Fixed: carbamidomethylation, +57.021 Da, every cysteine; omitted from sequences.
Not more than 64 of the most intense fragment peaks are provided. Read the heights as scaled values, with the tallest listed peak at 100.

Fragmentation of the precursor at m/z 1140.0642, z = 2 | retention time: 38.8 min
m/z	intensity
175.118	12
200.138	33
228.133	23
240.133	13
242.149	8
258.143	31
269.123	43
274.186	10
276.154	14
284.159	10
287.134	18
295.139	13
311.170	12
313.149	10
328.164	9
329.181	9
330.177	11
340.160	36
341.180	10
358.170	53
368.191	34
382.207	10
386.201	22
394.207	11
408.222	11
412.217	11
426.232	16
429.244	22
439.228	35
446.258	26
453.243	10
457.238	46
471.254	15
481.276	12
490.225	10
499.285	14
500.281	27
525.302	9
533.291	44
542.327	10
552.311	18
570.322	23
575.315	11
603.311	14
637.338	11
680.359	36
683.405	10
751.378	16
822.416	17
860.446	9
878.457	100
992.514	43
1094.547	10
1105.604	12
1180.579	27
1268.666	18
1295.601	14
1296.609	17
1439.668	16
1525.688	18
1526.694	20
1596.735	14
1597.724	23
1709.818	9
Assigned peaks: 258.14 = y2-H2O; 269.12 = b4-H2O; 276.15 = y2; 287.13 = b4; 295.14 = internal-TNP-H2O; 313.15 = internal-TNP; 329.18 = internal-ASAV; 330.18 = a5; 340.16 = b5-H2O; 358.17 = b5; 429.24 = a6; 439.23 = b6-H2O; 446.26 = y4; 457.24 = b6; 490.23 = internal-PTFSG; 533.29 = y5; 542.33 = a7; 552.31 = b7-H2O; 570.32 = b7; 603.31 = internal-PTFSGI; 680.36 = y6; 683.41 = b8; 860.45 = y8-H2O; 878.46 = y8; 1180.58 = y11; 1295.60 = y12; 1296.61 = y12 M+1; 1525.69 = y14; 1526.69 = y14 M+1; 1596.74 = y15; 1709.82 = y16
Shortlist: {"AGASAVILASE(me)DSTNPTFSGIEK": "85%"}
Modifications: methylation on E11
Chemical formula: C98H159N25O37
Calculated monoisotopic mass: 2278.1329 Da
Matched intensity: 59%
Bonds covered: 13 of 22
Protein match: Formate-dependent phosphoribosylglycinamide formyltransferase (purT, A5FJ49)
Location: 310-332
Protein's organism: Flavobacterium johnsoniae
Residues the ladder does not order: A1-S4, S10-E11, S13-N15, P16-T17, G20-I21, E22-K23

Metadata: Organism(s): Flavobacterium johnsoniae UW101. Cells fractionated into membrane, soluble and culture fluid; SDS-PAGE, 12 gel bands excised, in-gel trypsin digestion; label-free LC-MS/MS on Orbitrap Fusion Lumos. Sample conditions: strain: UW101; material: soluble fraction; extract: SDS-PAGE gel bands, trypsin digest. Peptides were produced with trypsin as the protease. Data were collected on Orbitrap Fusion Lumos.